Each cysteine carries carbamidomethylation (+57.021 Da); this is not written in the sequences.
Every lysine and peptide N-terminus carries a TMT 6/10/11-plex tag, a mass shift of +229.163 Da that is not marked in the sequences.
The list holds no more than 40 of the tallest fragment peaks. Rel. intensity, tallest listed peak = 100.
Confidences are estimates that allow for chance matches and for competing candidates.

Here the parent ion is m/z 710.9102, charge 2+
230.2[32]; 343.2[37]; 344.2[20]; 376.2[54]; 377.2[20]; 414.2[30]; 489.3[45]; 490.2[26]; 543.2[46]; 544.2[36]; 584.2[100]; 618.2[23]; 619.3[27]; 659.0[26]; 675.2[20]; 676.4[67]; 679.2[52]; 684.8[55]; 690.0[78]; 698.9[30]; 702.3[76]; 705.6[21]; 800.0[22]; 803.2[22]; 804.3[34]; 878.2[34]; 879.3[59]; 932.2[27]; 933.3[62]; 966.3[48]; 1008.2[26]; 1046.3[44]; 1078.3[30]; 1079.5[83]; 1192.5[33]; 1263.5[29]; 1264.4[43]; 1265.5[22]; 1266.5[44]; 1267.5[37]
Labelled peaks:
mz,ion
343.2,b1
376.2,y1
414.2,b2
489.3,y2
543.2,b3
618.2,y3
803.2,b5
First choice: LAEMEEIK
Confidence in the match: 99%
Modified residues: only the fixed ones | Molecular formula: C57[13C]8H111N11[15N]2O19S | Mass error: +0.7 ppm | Intensity explained: 16% | Species: Mus musculus

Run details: Sample organism: Mus musculus. Protease used: trypsin. Fragment ions were generated by CID. Fragments were measured at unit resolution, so match them within 0.5 m/z.